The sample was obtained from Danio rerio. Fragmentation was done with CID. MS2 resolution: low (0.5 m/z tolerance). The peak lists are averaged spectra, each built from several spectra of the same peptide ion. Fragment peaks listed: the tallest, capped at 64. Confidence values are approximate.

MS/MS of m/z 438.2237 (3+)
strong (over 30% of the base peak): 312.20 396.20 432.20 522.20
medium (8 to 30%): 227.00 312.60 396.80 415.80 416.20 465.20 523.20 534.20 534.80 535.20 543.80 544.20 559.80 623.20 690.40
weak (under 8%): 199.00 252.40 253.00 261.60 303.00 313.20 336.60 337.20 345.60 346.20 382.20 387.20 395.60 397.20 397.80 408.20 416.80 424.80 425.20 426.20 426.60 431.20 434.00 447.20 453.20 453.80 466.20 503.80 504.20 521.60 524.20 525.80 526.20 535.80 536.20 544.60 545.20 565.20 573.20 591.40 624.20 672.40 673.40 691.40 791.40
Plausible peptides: {"IIYGGSVTGGTC[Carbamidomethyl]K": "99%"}
Modifications: carbamidomethylation on C12
Theoretical neutral mass: 1311.6493 Da
Explained intensity: 56%
Backbone bonds with an ion: 5 of 12
Protein match: Triosephosphate isomerase B (tpi1b, Q90XG0)
Position in protein: 206-218
Fragment assignments: 408.20 -> y3+, 465.20 -> y4+, 522.20 -> y5+, 623.20 -> y6+, 312.20 -> y6++, 543.80 -> y11++, 227.00 -> b2+, 690.40 -> b7+, 791.40 -> b8+, 396.20 -> b8++, 534.80 -> y11-H2O++, 415.80 -> b9-H2O++, 432.20 -> parent-H2O+++, 466.20 -> y4+ isotope, 523.20 -> y5+ isotope, 624.20 -> y6+ isotope, 691.40 -> b7+ isotope